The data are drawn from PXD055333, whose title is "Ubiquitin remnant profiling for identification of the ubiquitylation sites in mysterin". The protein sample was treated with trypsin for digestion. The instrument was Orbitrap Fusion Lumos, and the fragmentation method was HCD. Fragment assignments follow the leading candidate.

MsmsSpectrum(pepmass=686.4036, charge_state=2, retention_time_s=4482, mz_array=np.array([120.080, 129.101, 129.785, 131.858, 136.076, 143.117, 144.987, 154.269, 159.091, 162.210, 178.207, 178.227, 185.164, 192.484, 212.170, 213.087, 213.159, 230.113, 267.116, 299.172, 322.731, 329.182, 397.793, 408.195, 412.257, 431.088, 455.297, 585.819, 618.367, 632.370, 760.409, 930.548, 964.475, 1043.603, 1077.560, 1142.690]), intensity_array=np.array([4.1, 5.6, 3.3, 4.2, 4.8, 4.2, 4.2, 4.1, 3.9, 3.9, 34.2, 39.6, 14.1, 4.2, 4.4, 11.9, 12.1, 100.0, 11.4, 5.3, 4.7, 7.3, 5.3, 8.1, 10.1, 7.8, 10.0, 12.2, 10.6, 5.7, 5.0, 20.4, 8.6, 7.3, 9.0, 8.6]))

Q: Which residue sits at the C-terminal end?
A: Asparagine (N).

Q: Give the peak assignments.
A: 136.076 [immonium Y]; 185.164 [a2]; 213.087 [y2-NH3]; 213.159 [b2]; 230.113 [y2]; 299.172 [internal VAQ]; 329.182 [y3]; 412.257 [b4]; 455.297 [internal K[+114.0429]IV]; 930.548 [b7]; 1142.690 [b9]

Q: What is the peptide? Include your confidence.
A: LVAQLYK[+114.0429]IVPN
Match probability: 99%

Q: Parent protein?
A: Citrate synthase, mitochondrial (CS, O75390), residues 376 to 386.

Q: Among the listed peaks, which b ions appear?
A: b2, b4, b7 and b9.

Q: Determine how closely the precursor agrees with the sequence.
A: The deviation from the calculated m/z of 686.4034 is +0.3 ppm.

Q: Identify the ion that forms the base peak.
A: The annotation at m/z 230.113 is y2, which stands for the last 2 residues (PN), charge 1+.